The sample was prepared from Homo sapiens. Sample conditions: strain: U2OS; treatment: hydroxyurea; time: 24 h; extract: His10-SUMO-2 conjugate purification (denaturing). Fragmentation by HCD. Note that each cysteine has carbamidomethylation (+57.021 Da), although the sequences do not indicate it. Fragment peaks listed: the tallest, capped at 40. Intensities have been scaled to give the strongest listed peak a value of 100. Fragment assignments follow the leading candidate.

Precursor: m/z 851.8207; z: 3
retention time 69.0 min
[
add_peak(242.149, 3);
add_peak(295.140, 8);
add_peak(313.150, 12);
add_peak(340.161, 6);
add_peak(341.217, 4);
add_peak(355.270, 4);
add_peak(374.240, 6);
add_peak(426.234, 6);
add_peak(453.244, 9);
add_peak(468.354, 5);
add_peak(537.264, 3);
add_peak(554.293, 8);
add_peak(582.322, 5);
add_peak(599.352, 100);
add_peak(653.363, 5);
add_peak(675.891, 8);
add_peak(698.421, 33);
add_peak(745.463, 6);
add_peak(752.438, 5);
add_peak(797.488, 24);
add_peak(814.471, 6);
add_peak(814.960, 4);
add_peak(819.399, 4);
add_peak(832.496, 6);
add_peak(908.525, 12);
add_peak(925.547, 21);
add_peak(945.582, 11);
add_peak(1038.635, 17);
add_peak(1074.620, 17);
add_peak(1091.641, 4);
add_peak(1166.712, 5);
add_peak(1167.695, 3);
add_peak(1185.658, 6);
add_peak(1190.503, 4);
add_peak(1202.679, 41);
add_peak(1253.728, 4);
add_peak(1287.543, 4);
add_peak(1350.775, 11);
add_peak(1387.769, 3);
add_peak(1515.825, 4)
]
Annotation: 374.240 = y3, 599.352 = y5, 698.421 = y6, 797.488 = y7, 925.547 = y8, 1038.635 = y9, 1253.728 = y11, 1350.775 = y12, 675.891 = y12(2+), 355.270 = b3, 468.354 = b4, 745.463 = b6, 832.496 = b7, 945.582 = b8, 1074.620 = b9, 1202.679 = b10, 582.322 = y5-NH3, 908.525 = y8-NH3, 1185.658 = b10-NH3, 242.149 = internal QL, 295.140 = internal QPS-H2O, 313.150 = internal QPS, 340.161 = internal PQN, 341.217 = internal IIN, 426.234 = internal PSQL, 453.244 = internal PQNL, 554.293 = internal PSQLQ, 653.363 = internal PSQLQV
Candidate: KIIINYSLEQPSQLQVVPQNLK picked at isotope +1 90%
Modified residues: none | Molecular formula: C116H194N30O34 | Theoretical neutral mass: 2551.4374 Da | Backbone bonds with an ion: 14 of 21